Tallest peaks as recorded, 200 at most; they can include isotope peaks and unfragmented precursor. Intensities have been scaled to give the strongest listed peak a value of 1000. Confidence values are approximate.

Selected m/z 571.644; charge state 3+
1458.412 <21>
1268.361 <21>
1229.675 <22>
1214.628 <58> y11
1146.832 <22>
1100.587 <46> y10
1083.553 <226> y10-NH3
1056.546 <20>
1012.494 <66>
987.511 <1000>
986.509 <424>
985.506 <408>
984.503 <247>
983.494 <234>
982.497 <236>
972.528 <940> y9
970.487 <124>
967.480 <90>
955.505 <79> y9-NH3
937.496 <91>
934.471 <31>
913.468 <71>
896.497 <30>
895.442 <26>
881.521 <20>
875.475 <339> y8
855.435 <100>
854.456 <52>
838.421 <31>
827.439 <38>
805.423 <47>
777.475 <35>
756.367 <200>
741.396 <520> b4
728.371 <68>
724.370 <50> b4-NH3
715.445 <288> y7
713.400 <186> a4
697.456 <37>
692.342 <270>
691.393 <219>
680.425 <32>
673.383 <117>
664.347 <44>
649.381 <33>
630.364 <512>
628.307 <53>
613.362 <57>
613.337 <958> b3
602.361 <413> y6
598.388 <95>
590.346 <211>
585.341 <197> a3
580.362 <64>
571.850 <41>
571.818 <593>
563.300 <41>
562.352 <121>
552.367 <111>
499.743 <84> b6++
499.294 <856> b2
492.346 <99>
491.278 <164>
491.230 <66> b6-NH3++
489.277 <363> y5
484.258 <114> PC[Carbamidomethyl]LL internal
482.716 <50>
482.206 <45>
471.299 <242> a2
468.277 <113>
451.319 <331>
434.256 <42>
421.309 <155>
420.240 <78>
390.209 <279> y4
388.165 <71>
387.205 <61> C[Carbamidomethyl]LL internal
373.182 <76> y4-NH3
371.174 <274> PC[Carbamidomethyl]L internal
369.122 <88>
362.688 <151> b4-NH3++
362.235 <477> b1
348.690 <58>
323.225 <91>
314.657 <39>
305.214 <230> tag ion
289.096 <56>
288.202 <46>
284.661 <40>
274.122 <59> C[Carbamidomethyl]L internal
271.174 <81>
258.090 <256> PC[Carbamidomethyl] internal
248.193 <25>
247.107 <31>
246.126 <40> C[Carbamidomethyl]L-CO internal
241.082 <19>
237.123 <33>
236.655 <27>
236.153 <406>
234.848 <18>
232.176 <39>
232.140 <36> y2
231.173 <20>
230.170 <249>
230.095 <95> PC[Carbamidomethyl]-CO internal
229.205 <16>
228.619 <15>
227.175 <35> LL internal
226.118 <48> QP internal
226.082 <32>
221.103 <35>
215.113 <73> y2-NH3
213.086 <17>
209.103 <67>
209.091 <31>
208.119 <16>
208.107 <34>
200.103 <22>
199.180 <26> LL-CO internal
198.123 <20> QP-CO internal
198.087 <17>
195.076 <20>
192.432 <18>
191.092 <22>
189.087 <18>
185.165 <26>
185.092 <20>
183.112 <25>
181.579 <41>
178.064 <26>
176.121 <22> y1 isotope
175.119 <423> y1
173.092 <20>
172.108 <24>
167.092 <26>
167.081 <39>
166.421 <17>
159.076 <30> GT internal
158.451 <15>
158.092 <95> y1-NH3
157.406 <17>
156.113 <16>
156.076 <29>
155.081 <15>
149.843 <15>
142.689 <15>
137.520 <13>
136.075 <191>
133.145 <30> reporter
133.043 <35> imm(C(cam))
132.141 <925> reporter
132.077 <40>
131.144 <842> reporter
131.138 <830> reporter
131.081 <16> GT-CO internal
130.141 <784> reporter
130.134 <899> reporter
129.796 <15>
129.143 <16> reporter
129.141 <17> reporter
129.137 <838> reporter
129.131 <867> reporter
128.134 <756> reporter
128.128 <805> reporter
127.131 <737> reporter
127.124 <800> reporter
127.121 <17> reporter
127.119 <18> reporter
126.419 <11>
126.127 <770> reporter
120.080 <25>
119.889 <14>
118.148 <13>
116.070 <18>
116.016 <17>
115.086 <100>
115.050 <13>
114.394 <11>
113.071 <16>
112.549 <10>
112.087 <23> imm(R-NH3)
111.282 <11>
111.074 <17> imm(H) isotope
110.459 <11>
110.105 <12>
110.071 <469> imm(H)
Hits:
- [TMTpro]-GHNQPC[Carbamidomethyl]LLVGTGR (0.99)
Chemical formula: C66[13C]7H122N22[15N]2O21S
Theoretical neutral mass: 1711.9113 Da
Share of listed intensity explained: 65%
Protein's organism: Mus musculus
Neutral mass: 1711.910 Da

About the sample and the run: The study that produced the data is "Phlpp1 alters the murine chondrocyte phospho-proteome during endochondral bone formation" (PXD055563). The sample was taken from Mus musculus. Sample details: material: chondrocytes; extract: total protein (unenriched); fraction: 05. Proteins were digested with trypsin. Acquisition instrument: Orbitrap Fusion Lumos.